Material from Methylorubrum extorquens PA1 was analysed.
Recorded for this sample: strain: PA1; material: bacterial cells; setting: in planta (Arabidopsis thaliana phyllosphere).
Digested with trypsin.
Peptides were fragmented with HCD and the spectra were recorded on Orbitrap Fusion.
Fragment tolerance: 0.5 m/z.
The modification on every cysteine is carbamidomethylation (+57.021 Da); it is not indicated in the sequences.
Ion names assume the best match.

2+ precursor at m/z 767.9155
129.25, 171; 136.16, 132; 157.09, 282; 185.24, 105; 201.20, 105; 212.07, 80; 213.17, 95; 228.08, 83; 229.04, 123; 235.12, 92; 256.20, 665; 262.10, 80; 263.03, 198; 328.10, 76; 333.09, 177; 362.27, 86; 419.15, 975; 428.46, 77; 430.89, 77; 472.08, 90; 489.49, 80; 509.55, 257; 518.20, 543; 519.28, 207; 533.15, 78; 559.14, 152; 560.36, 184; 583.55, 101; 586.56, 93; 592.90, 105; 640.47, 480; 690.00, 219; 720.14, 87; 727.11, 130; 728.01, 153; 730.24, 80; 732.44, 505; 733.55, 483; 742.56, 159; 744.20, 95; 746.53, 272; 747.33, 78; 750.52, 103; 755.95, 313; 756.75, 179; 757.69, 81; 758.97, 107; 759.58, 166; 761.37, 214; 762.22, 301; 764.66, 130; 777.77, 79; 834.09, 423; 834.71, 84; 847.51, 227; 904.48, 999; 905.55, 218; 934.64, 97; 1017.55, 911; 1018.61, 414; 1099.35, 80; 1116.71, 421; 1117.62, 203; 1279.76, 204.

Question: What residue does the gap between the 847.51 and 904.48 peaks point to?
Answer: The gap comes to 56.97. The residue that fits is glycine (G), residue mass 57.02.

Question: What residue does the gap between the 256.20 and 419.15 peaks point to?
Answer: Observed difference: 162.95. Matching residue: tyrosine (Y). Residue mass: 163.06.

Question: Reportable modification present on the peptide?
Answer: Affirmative: carbamylation on the N-terminus.

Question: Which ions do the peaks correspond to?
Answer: y3 333.09; y5 560.36; y7 732.44; y8 847.51; y9 904.48; y10 1017.55; y10(2+) 509.55; y11 1116.71; y12 1279.76; y12(2+) 640.47; y13(2+) 690.00; b1 157.09; b2 256.20; b3 419.15; b4 518.20; a1 129.25; y2-18 or a2 228.08; precursor-18(2+) 758.97; imm. Y 136.16; b4 iso1 519.28; y9 iso1 905.55; y10 iso1 1018.61; y11 iso1 1117.62

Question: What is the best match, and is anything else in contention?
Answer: (carb)-IVYVLGDGDKVSAR
How sure: 90%
Runners-up: none close

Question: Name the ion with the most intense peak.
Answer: The signal at m/z 904.48 corresponds to y9, namely the last 9 residues (GDGDKVSAR), charge 1+.

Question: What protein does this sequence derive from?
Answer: RND efflux transporter, MFP subunit (TK0001_0802, A0A1P8QN76), residues 318 to 331; it is shared, with other genes numbering 2.